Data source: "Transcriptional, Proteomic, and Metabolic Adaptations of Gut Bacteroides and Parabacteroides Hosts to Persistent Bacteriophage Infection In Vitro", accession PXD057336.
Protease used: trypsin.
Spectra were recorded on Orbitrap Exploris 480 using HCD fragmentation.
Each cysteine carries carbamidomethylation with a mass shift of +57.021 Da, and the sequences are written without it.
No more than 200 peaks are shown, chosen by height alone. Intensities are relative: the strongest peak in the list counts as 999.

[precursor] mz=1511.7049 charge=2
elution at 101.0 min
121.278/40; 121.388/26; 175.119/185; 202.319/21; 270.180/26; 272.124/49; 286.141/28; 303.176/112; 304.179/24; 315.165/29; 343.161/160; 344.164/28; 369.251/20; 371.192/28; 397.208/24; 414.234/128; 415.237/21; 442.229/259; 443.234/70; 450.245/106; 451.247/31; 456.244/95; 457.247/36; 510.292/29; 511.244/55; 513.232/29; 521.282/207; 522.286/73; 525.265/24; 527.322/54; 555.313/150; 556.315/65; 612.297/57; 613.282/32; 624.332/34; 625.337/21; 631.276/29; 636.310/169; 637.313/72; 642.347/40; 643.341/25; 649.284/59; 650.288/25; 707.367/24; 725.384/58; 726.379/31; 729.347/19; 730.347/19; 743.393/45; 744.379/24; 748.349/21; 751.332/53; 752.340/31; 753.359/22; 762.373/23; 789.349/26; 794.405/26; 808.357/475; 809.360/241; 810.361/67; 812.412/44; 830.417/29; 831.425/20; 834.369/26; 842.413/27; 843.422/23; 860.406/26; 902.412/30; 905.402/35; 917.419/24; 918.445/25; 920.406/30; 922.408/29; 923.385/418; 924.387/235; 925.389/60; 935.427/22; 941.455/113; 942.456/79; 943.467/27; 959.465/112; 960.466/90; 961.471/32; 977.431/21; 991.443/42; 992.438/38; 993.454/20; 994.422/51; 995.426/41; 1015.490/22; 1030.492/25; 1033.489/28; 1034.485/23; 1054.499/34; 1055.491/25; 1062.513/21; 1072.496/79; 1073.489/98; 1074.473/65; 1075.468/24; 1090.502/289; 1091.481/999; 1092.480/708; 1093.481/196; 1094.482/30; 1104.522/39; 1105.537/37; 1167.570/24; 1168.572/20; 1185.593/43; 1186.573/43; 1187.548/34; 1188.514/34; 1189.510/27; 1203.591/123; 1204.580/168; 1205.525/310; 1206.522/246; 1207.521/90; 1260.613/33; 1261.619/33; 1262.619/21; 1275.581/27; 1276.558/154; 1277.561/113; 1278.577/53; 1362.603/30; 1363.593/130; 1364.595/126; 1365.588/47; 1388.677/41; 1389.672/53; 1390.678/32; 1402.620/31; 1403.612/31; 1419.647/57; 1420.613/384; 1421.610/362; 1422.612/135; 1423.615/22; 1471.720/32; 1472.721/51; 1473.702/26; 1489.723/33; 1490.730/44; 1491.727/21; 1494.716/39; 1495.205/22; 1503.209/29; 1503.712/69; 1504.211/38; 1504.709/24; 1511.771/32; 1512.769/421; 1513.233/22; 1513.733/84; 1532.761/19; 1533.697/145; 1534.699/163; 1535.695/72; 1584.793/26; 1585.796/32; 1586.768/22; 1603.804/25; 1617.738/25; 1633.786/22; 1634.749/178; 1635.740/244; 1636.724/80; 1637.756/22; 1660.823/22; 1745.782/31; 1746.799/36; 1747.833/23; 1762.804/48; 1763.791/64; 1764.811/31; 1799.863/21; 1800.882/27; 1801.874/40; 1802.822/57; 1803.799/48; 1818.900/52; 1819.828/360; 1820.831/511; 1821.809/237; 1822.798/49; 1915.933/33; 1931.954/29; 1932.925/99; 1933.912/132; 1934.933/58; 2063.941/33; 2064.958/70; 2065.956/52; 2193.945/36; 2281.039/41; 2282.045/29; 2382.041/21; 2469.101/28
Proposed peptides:
#1 VADGVISTSEMIGQTLGSANPAN(deam)GDDAFQR [99%]
Modified residues: deamidation on N23 | Chemical formula: C125H200N36O49S | Theoretical neutral mass: 3021.3986 Da | Precursor error: -1.1 ppm | Matched intensity: 75% | Order taken from the database: V1-D3
Marked peaks: y(1) = 175.119; GVI internal = 270.180; DGV internal = 272.124; b(3) = 286.141; y(2) = 303.176; y(2) iso1 = 304.179; a(4) = 315.165; b(4) = 343.161; b(4) iso1 = 344.164; a(5) = 414.234; a(5) iso1 = 415.237; b(5) = 442.229; b(5) iso1 = 443.234; y(3) = 450.245; y(3) iso1 = 451.247; y(4) = 521.282; y(4) iso1 = 522.286; a(6) = 527.322; b(6) = 555.313; b(6) iso1 = 556.315; b(7)-H2O = 624.332; b(7)-H2O iso1 = 625.337; y(5) = 636.310; y(5) iso1 = 637.313; b(7) = 642.347; b(8)-H2O = 725.384; b(8) = 743.393; y(6) = 751.332; y(6) iso1 = 752.340; y(7) = 808.357; y(7) iso1 = 809.360; y(7) iso2 = 810.361; b(9)-H2O = 812.412; b(9) = 830.417; b(9) iso1 = 831.425; y(8) = 923.385; y(8) iso1 = 924.387; y(8) iso2 = 925.389; b(10)-H2O = 941.455; b(10)-H2O iso1 = 942.456; b(10)-H2O iso2 = 943.467; b(10) = 959.465; b(10) iso1 = 960.466; b(10) iso2 = 961.471; y(9) = 994.422; y(9) iso1 = 995.426; a(11) = 1062.513; b(11)-H2O = 1072.496; b(11) = 1090.502; y(10) = 1091.481; y(10) iso1 = 1092.480; y(10) iso2 = 1093.481; y(10) iso3 = 1094.482; b(12)-H2O = 1185.593; b(12) = 1203.591; y(11) = 1205.525; y(11) iso1 = 1206.522; y(11) iso2 = 1207.521; b(13) = 1260.613; b(13) iso1 = 1261.619; b(13) iso2 = 1262.619; y(12) = 1276.558; y(12) iso1 = 1277.561; y(13) = 1363.593; y(13) iso1 = 1364.595; y(13) iso2 = 1365.588; b(14) = 1388.677; b(14) iso1 = 1389.672; b(14) iso2 = 1390.678; y(14)-H2O = 1402.620; y(14)-H2O iso1 = 1403.612; y(14) = 1420.613; y(14) iso1 = 1421.610; y(14) iso2 = 1422.612; y(14) iso3 = 1423.615; b(15)-H2O = 1471.720; b(15)-H2O iso1 = 1472.721; b(15) = 1489.723; b(15) iso1 = 1490.730; b(15) iso2 = 1491.727; p-NH3²⁺ = 1503.209; p-NH3²⁺ iso1 = 1503.712; p-NH3²⁺ iso2 = 1504.211; p-NH3²⁺ iso3 = 1504.709; y(15) = 1533.697; y(15) iso1 = 1534.699; y(15) iso2 = 1535.695; b(16)-H2O = 1584.793; b(16)-NH3 = 1585.796; y(16)-NH3 = 1617.738; y(16) = 1634.749; y(16) iso1 = 1635.740; y(17)-NH3 = 1745.782; y(17)-NH3 iso1 = 1746.799; y(17) = 1762.804; b(19)-H2O = 1799.863; b(19)-NH3 = 1800.882; b(19)-NH3 iso1 = 1801.874; y(18)-NH3 = 1802.822; y(18) = 1819.828; y(18) iso1 = 1820.831; b(20) = 1931.954; y(19) = 1932.925; y(20) = 2063.941; y(20) iso1 = 2064.958; y(20) iso2 = 2065.956